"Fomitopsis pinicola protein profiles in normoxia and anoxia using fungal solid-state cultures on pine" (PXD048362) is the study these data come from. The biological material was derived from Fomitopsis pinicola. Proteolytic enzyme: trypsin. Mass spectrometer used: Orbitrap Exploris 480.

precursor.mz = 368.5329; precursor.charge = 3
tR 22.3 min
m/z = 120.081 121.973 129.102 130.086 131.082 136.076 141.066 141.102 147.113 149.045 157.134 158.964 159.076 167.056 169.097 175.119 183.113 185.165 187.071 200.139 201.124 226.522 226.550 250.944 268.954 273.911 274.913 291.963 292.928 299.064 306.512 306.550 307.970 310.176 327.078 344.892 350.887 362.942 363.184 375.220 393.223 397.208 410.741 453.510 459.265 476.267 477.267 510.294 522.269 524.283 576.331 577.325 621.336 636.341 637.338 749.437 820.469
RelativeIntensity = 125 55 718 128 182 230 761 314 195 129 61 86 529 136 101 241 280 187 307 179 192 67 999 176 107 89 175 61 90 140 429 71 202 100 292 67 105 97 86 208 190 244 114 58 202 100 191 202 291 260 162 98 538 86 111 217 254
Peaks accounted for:
175.119: y1
393.223: y3
522.269: y4
621.336: y5
749.437: y6
375.220: y6²⁺
820.469: y7
410.741: y7²⁺
459.265: y8²⁺
306.512: y8³⁺
187.071: b2
159.076: a2
120.081: immonium F
Plausible peptides:
* ADPAKVEAFR (very high, 99%)
Modifications: none; Explained intensity: 30%; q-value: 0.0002